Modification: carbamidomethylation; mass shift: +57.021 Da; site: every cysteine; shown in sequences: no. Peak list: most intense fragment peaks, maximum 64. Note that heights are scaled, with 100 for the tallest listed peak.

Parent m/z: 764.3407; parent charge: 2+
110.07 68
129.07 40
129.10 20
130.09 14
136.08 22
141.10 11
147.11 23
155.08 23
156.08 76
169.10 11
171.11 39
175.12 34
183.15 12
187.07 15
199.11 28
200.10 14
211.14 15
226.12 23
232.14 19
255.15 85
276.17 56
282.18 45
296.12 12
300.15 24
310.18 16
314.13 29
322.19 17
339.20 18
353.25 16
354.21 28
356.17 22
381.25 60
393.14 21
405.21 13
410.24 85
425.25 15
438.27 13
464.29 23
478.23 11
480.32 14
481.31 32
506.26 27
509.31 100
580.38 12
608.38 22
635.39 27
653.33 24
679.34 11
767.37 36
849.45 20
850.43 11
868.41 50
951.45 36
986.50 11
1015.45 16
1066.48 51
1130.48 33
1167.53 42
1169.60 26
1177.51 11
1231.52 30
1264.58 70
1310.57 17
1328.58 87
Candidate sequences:
1. GAAPTDM(ox)TNFTETR, firm
Monoisotopic mass: 1526.6671 Da
Explained intensity: 37%
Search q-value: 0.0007
Neutral mass: 1526.667 Da
Order taken from the database: G1-A2
Labelled peaks:
175.12: y1
276.17: y2
405.21: y3
506.26: y4
653.33: y5
767.37: y6
868.41: y7
1015.45: y8
1130.48: y9
1231.52: y10
1328.58: y11
129.07: b2
200.10: b3
951.45: y8-CH4SO
1066.48: y9-CH4SO
1167.53: y10-CH4SO
1264.58: y11-CH4SO
1310.57: y11-H2O
296.12: int PTD-H2O
314.13: int PTD

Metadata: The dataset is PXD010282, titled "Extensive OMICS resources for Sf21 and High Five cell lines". Organisms in this study: Spodoptera frugiperda and Trichoplusia ni. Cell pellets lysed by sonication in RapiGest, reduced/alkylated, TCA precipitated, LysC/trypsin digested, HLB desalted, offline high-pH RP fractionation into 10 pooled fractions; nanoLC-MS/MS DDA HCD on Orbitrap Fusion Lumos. Sample conditions: strain: Sf21; material: cells; extract: tryptic peptides, high pH reversed-phase prefractionated; method: MaxQuant Andromeda peak list, HCD FTMS. Proteins were subjected to digestion with trypsin. The peak lists were processed by MaxQuant, which moves fragments of known charge to their 1+ m/z.